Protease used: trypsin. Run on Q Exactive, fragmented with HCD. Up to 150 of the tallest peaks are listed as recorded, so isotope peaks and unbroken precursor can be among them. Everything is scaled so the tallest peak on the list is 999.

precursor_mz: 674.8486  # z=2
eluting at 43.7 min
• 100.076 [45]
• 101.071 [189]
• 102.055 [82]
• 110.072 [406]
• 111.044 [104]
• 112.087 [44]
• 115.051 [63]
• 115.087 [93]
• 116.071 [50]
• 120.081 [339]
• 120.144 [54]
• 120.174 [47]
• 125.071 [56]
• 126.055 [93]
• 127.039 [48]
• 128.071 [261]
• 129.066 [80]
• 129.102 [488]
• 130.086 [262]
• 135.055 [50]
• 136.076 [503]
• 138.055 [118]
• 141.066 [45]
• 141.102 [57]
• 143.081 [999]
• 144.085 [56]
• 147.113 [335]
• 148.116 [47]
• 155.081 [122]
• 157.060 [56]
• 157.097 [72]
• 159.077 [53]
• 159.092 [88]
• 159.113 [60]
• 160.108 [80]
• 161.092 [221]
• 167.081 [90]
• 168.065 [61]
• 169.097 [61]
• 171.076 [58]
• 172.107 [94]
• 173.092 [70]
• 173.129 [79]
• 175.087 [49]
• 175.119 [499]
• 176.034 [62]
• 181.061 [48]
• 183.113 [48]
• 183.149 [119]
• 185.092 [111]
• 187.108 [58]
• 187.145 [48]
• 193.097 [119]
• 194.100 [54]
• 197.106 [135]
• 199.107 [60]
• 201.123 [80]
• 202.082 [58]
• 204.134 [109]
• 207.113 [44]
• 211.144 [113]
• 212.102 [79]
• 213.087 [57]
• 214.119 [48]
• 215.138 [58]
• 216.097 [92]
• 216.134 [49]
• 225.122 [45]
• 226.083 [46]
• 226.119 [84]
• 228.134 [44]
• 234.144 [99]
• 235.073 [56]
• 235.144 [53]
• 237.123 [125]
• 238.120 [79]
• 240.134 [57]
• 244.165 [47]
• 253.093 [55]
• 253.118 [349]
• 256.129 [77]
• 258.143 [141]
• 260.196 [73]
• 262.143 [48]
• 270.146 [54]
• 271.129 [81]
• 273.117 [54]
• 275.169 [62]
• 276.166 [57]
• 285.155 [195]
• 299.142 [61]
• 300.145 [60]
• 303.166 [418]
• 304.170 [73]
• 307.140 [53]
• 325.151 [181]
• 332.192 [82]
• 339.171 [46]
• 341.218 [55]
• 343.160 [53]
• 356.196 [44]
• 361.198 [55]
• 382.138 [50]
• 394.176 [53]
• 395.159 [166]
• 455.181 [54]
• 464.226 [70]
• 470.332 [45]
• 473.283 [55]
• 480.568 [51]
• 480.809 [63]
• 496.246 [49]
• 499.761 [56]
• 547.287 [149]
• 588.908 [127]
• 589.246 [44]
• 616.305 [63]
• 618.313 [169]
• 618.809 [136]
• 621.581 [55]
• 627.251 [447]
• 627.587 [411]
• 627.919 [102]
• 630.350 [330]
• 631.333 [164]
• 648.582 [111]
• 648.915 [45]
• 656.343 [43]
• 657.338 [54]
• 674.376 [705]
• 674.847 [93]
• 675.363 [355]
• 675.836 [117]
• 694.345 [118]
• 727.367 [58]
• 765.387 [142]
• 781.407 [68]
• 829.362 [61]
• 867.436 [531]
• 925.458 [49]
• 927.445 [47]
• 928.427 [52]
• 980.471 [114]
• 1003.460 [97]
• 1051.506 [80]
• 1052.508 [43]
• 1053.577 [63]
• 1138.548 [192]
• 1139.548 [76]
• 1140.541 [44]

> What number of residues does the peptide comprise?
14 residues long.

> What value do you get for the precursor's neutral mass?
Evaluating 2 × (m/z − 1.00728) gives 1347.683 Da.

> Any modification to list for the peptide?
Modifications to report: none.

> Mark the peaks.
* 147.113 = y1 +K
* 204.134 = y2 +G
* 275.169 = y3 +A
* 332.192 = y4 +G
* 547.287 = y6 +SQ
* 694.345 = y7 +F
* 765.387 = y8 +A
* 980.471 = y10 +SQ
* 1051.506 = y11 +A
* 1138.548 = y12 +S
* 618.313 = y13²⁺ +P
* 211.144 = b2 +LP
* 129.102 = y1-H2O
* 130.086 = y1-NH3
* 187.108 = y2-NH3
* 258.143 = y3-NH3
* 339.171 = y7-NH3²⁺
* 183.149 = a2
* 674.847 = precursor²⁺
* 101.071 = imm(Q)
* 120.081 = imm(F)
* 148.116 = y1+i
* 618.809 = y13²⁺+i
* 1052.508 = y11+i
* 1139.548 = y12+i

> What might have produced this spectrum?
#1 LPSASQAFSQGAGK, 0.99

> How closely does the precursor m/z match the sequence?
With a calculated m/z of 674.8464, the error comes to +3.2 ppm.

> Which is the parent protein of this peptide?
RAD201 (Q9XYQ6), residues 43 to 56 (other genes whose proteins hold it: 3).